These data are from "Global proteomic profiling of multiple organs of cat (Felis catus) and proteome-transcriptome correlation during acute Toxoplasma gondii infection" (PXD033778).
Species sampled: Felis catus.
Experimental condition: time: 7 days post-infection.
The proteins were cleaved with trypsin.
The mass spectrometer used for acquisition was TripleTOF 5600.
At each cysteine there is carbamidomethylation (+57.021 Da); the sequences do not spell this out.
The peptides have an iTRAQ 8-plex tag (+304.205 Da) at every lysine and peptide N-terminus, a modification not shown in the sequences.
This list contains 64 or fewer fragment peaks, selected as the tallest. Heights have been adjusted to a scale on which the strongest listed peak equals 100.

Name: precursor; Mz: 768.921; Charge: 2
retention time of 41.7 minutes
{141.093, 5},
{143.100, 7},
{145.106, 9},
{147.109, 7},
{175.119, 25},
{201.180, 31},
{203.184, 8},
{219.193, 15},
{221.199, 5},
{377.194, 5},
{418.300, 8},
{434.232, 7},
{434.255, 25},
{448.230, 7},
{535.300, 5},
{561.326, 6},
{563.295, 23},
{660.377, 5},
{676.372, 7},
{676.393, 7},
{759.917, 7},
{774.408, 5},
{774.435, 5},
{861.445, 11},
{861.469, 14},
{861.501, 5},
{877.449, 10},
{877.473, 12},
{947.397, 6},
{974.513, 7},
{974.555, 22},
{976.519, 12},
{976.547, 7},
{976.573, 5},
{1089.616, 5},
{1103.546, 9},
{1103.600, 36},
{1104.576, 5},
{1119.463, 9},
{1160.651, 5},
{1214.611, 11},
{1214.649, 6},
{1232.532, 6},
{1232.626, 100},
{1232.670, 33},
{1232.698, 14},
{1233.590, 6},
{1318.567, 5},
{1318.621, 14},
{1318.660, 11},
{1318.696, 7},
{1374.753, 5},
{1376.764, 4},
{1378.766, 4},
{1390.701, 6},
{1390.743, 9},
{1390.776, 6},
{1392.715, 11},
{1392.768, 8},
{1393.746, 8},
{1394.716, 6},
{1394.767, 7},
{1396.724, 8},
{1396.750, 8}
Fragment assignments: y1 175.119, y3 377.194, b1 434.255, y4 448.230, a2 535.300, y5 561.326, b2 563.295, y6 660.377, b3 676.372, p-H2O++ 759.917, y7 774.435, y8 861.469, b5 877.449, y9 974.555, b6 976.519, b7 1089.616, y10 1103.600, b8 1160.651, b9-NH3 1214.649
Peptide: EELSNVLAAMR (prob. 99%)
Chemical formula: C58[13C]7H113N18[15N]O21S; Cleavages seen: 9 of 10; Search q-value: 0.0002; Protein match: Large ribosomal subunit protein eL36 (A0ABI7WN83); Taxon: Felis catus